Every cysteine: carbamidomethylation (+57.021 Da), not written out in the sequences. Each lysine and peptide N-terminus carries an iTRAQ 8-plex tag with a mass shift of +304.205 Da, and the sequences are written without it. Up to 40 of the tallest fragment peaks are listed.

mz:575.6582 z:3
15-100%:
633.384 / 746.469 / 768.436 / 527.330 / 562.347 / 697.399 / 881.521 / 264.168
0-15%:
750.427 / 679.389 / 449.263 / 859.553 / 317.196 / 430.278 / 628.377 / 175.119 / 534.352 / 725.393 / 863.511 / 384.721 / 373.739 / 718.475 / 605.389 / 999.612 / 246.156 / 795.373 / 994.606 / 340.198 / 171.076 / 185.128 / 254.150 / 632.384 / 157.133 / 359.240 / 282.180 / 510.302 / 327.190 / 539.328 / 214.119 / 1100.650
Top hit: SGLALLAS[Phospho]TPALAR
Est. probability: 95%
Mods: phosphorylation on S8; Formula: C66[13C]7H130N20[15N]O24P; Monoisotopic mass: 1723.9540 Da; Precursor error: -0.7 ppm; Bond coverage: 12 of 13; Precursor neutral mass: 1723.953 Da
Annotated peaks: 175.119 y1; 246.156 y2; 359.240 y3; 430.278 y4; 527.330 y5; 264.168 y5(2+); 628.377 y6; 795.373 y7; 449.263 b2; 562.347 b3; 633.384 b4; 746.469 b5; 859.553 b6; 510.302 y5-NH3; 697.399 y7-H3PO4; 768.436 y8-H3PO4; 384.721 y8-H3PO4(2+); 881.521 y9-H3PO4; 994.606 y10-H3PO4; 999.612 b8-H3PO4; 1100.650 b9-H3PO4; 534.352 a3; 605.389 a4; 718.475 a5; 157.133 internal LA-CO; 185.128 internal LA; 282.180 internal PAL

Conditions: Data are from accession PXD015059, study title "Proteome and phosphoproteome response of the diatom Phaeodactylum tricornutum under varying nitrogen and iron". The sample was prepared from Phaeodactylum tricornutum. Mass spectrometer used: LTQ Orbitrap Velos.